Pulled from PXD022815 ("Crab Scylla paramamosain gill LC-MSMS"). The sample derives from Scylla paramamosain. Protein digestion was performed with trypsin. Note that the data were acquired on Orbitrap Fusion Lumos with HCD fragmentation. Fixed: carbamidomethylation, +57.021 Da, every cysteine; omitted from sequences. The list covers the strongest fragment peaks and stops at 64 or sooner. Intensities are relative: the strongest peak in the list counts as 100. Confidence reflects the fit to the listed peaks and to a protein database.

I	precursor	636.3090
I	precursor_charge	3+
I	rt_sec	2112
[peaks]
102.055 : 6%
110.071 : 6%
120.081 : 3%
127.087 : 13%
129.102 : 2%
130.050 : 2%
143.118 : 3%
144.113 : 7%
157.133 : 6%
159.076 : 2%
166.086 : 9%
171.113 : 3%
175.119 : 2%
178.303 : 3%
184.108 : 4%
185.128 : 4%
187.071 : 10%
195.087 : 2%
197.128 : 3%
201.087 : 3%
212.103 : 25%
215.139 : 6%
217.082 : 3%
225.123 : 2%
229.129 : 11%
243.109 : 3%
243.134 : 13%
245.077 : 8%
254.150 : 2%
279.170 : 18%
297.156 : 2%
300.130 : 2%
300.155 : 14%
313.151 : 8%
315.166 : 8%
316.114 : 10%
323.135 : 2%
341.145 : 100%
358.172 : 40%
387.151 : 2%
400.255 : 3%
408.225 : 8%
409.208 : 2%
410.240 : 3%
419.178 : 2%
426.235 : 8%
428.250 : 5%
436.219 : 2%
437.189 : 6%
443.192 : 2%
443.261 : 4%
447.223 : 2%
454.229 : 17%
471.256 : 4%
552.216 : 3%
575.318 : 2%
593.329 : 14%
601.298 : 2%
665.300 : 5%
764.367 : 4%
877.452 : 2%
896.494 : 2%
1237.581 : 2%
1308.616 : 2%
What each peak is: 243.109 (y2 +HS); 300.130 (y3 +G); 437.189 (y4 +H); 552.216 (y5 +D); 665.300 (y6 +L); 764.367 (y7 +V); 877.452 (y8 +L); 1237.581 (y12); 1308.616 (y13 +A); 185.128 (b2 +LA); 300.155 (b3 +D); 419.178 (y4-H2O); 157.133 (a2); 102.055 (E immonium); 110.071 (H immonium)
Putative peptide: LADEAVASGSELVLDHGHS (90%)
Mods: none
Molecular formula: C80H127N23O31
Calculated monoisotopic mass: 1905.9068 Da
Precursor error: -0.9 ppm
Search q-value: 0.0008
Precursor neutral mass: 1905.905 Da
Cleavage: one end was not made by the enzyme